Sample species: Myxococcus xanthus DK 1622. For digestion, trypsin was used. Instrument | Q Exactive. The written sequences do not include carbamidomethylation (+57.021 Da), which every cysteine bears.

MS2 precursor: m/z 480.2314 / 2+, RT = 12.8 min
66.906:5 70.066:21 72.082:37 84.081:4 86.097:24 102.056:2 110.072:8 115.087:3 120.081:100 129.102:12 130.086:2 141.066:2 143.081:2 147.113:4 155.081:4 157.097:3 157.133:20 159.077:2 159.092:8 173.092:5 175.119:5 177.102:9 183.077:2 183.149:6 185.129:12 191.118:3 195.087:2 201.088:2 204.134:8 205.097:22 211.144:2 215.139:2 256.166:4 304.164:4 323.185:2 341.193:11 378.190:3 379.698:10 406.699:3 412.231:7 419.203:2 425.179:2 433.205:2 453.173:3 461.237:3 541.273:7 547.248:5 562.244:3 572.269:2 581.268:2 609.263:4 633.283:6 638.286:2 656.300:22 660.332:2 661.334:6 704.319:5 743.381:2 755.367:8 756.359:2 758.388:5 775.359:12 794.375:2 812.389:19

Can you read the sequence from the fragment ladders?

Given a precursor m/z of 480.2314 and a charge of 2+, the neutral mass equals 958.448 Da.

The y series is read from the C-terminus and starts from water plus a proton (19.018):
y1 147.113: +128.095 = K
y2 204.134: +57.021 = G
y3 341.193: +137.059 = H
y4 412.231: +71.038 = A
y5 541.273: +129.042 = E
y6 656.300: +115.027 = D
y7 755.367: +99.067 = V
y8 812.389: +57.022 = G
Interval from the last y ion to the full peptide (MH+): 147.07 = F

b series, read from the N-terminus, beginning at a proton (1.007):
b2 205.097: +204.090 = a gap that fits F + G (order open)
b3 304.164: +99.067 = V

Match: FGVDEAHGK, calculated mass 958.451 Da.

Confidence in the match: 0.99
Marked peaks: 72.082 = immonium V | 84.081 = immonium K-NH3 | 102.056 = immonium E | 110.072 = immonium H | 120.081 = immonium F | 129.102 = y1-H2O | 130.086 = y1-NH3 | 147.113 = y1 | 157.097 = int GV | 173.092 = int EA-CO | 177.102 = a2 | 183.077 = int EA-H2O | 195.087 = int HG | 201.088 = int EA | 204.134 = y2 | 205.097 = b2 | 304.164 = b3 | 323.185 = y3-H2O | 341.193 = y3 | 378.190 = y7++ | 406.699 = y8++ | 412.231 = y4 | 453.173 = int DEAH | 541.273 = y5 | 638.286 = y6-H2O | 656.300 = y6 | 755.367 = y7 | 794.375 = y8-H2O | 812.389 = y8
Likely also present: ALAAAEEER, charge 2, m/z 480.24; its peaks: 175.119 = y1 | 185.129 = b2 | 256.166 = b3 | 433.205 = y3 | 562.244 = y4 | 633.283 = y5 | 704.319 = y6 | 775.359 = y7